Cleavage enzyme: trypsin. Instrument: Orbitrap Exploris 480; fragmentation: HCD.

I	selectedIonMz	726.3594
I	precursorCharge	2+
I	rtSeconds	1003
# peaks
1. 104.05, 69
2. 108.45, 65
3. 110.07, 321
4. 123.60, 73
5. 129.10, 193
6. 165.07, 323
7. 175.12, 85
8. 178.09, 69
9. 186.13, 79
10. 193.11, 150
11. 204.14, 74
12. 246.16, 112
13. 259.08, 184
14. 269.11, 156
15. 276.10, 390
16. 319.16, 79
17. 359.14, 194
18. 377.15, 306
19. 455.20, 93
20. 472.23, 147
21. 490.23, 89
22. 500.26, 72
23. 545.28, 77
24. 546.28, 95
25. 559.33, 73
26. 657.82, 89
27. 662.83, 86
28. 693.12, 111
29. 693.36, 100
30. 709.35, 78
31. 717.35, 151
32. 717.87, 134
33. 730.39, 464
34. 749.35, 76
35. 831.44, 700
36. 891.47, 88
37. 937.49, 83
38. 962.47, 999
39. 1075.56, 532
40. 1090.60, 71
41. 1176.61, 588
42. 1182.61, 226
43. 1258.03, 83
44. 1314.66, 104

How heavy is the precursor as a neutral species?
It is 1450.704 Da, since (m/z − 1.00728) × 2 gives that value.

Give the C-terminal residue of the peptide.
Arginine (R)

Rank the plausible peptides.
M(ox)QTLMTGNEAIAR, probability 0.99

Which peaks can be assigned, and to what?
175.12  y1
246.16  y2
559.33  y5
730.39  y7
831.44  y8
962.47  y9
1075.56  y10
1176.61  y11
276.10  b2
377.15  b3
490.23  b4
259.08  b2-NH3
359.14  b3-H2O
472.23  b4-H2O
717.35  parent-H2O 2+
104.05  immonium M

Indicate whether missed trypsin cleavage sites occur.
No, none.

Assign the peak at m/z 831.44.
m/z 831.44 is labelled y8, which refers to the last 8 residues (TGNEAIAR), charge 1+.

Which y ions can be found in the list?
y1, y2, y5, y7, y8, y9, y10 and y11.

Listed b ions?
b2, b3 and b4.